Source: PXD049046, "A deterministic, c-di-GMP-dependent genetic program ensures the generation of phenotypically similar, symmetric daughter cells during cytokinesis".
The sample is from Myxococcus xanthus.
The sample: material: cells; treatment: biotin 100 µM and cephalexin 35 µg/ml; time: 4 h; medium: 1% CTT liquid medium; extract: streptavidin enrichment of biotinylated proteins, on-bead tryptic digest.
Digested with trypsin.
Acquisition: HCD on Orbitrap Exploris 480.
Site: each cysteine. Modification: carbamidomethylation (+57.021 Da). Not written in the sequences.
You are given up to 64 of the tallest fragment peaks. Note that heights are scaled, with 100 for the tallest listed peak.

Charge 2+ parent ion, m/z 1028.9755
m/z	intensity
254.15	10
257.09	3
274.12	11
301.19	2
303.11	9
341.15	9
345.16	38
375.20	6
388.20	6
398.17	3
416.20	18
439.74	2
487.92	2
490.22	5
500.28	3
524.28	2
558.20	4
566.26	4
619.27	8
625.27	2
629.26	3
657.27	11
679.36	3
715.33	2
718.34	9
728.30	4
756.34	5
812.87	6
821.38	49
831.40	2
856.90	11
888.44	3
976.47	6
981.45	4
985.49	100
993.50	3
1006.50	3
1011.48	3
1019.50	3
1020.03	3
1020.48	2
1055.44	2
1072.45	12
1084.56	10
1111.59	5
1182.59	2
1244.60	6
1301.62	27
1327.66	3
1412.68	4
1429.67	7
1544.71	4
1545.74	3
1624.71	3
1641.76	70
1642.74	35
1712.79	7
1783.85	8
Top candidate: LCAAPDQGCVPGLVEDEAR
Posterior probability: 99%
Calculated monoisotopic mass: 2055.9354 Da; Precursor error: +0.5 ppm; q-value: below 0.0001; Protein match: histidine kinase (BHS09_00420, A0AAE6FVB7); Position in protein: 192-210; Taxon: Myxococcus xanthus; Observed mass: 2055.936 Da
Labelled peaks:
ion	m/z
y3	375.20
y4	490.22
y5	619.27
y6	718.34
y8	888.44
y9	985.49
y10	1084.56
y11	1244.60
y12	1301.62
y13	1429.67
y13^2	715.33
y14	1544.71
y15	1641.76
y15^2	821.38
y16	1712.79
y16^2	856.90
y17	1783.85
b2	274.12
b3	345.16
b4	416.20
b7	756.34
b10	1072.45
y15-NH3	1624.71
y15-NH3^2	812.87
b10-NH3	1055.44
a4	388.20
internal-VPG	254.15
internal-CAA	303.11
internal-PDQ	341.15
internal-PDQG	398.17
internal-PDQGC	558.20
internal-PDQGCV	657.27